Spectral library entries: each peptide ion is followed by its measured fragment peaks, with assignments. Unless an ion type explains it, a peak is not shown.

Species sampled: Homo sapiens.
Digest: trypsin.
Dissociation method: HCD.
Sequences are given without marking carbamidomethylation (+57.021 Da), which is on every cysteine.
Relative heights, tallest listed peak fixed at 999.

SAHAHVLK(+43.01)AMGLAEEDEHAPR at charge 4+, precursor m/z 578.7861
159.077	36	b2+
171.113	148	GL internal
175.090	72	AM-CO internal
175.119	178	y1+
189.070	42	MG internal
201.087	89	AE internal
203.085	78	AM internal
209.103	221	AH internal
240.638	88	y4++
242.150	291	GLA internal
252.619	37	b5++
255.145	37	y2-NH3+
260.107	155	AMG internal
272.171	535	y2+
278.123	69	b3-H2O+
296.136	207	b3+
302.154	405	b6++
305.157	54	y5++
308.171	73	AHV internal
343.207	619	y3+
358.695	87	b7++
367.171	188	b4+
371.193	61	GLAE internal
427.191	59	y7++
435.733	276	b8-NH3++
444.245	458	b8++
471.255	269	b9-NH3++
476.237	210	a5+
479.766	181	b9++
480.267	650	y4+
491.716	181	y8++
504.231	559	b5+
518.232	90	y9-H2O++
527.234	663	y9++
565.279	153	b11-NH3++
573.796	61	b11++
575.301	262	a6+
583.776	229	y10++
603.298	643	b6+
609.313	370	y5+
612.285	999	y11++
668.799	74	y12-H2O++
677.807	451	y12++
704.323	52	y13-H2O++
713.322	334	y13++
716.382	345	b7+
724.340	420	y6+
790.366	59	y14-NH3++
853.376	571	y7+
870.463	53	b8-NH3+
958.524	61	b9+
982.421	492	y8+
1053.459	499	y9+
1223.565	201	y11+
Match confidence: 0.99

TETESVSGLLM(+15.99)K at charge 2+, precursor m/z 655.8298
102.056	48	imm E
129.102	138	y1-H2O+
130.087	43	y1-NH3+
147.113	130	y1+
203.103	748	a2+
213.087	78	b2-H2O+
231.098	999	b2+
294.148	150	y2+
300.120	47	TES-H2O internal
314.134	107	b3-H2O+
318.130	60	TES internal
332.145	164	b3+
343.236	17	y3-CH4SO+
407.233	123	y3+
443.177	91	b4-H2O+
461.187	53	b4+
513.341	22	y5-CH4SO+
520.312	20	y4+
530.206	45	b5-H2O+
531.779	76	y10-H2O++
540.786	24	y10++
577.338	157	y5+
600.371	123	y6-CH4SO+
646.823	151	precursor-H2O++
664.370	415	y6+
699.441	43	y7-CH4SO+
763.443	140	y7+
850.469	432	y8+
886.419	20	b9-H2O+
979.511	187	y9+
1016.558	169	y10-CH4SO+
1080.561	388	y10+
Match confidence: 0.99

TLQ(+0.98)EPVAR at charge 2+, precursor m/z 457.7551
157.110	11	y1-H2O+
158.094	17	y1-NH3+
175.121	135	y1+
187.146	999	a2+
197.130	36	b2-H2O+
199.110	17	EP-CO internal
215.141	207	b2+
221.644	54	y4++
227.105	14	EP internal
229.132	26	y2-NH3+
231.100	17	Q(+0.98)E-CO internal
241.084	35	Q(+0.98)E-H2O internal
243.136	27	LQ(+0.98) internal
246.158	41	y2+
259.095	29	Q(+0.98)E internal
268.168	19	PVA internal
326.174	16	b3-H2O+
344.184	26	b3+
345.227	22	y3+
425.255	48	y4-NH3+
442.281	530	y4+
553.314	51	y5-H2O+
571.325	192	y5+
682.357	104	y6-H2O+
700.369	583	y6+
813.460	14	y7+
Match confidence: 0.99

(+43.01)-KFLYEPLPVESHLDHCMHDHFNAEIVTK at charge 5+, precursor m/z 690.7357
248.160	149	y2+
302.150	86	b2-NH3+
319.176	62	b2+
326.169	56	PVE internal
347.228	65	y3+
411.212	61	b6++
415.233	109	b3-NH3+
432.260	140	b3+
460.314	49	y4+
529.786	41	y9++
550.263	63	PVESH internal
578.291	46	b4-NH3+
595.328	102	b4+
663.343	61	PVESHL internal
706.355	45	b5-H2O+
707.337	138	b5-NH3+
724.365	447	b5+
730.996	41	y18+++
731.331	61	y18+++ isotope
774.009	93	y19+++
774.436	93	y7+
801.357	43	y13++
807.030	42	y20+++
807.371	87	y20+++ isotope
821.419	47	b6+
839.384	566	y21+++
839.719	999	y21+++ isotope
869.898	104	y14++
921.497	70	y8+
934.511	25	b7+
1058.562	24	y9+
1155.566	41	y10-H2O+
1160.508	26	y19++
Match confidence: 0.99

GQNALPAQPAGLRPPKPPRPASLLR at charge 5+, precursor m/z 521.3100
158.093	40	a2+
169.064	66	b2-NH3+
175.121	45	y1+
186.089	163	b2+
297.159	117	PAQ internal
299.174	70	NAL internal
300.133	27	b3+
371.170	47	b4+
456.262	24	a5+
467.229	59	b5-NH3+
484.252	37	b5+
503.818	38	y9++
552.351	100	y15+++
576.030	132	y16+++
581.310	13	b6+
608.382	999	y17+++
635.318	30	b7-NH3+
651.068	96	y18+++
652.346	25	b7+
656.416	34	y6+
664.918	54	y12++
674.746	105	y19+++
675.082	150	y19+++ isotope
707.098	427	y20+++
744.798	27	y21+++
Match confidence: 0.99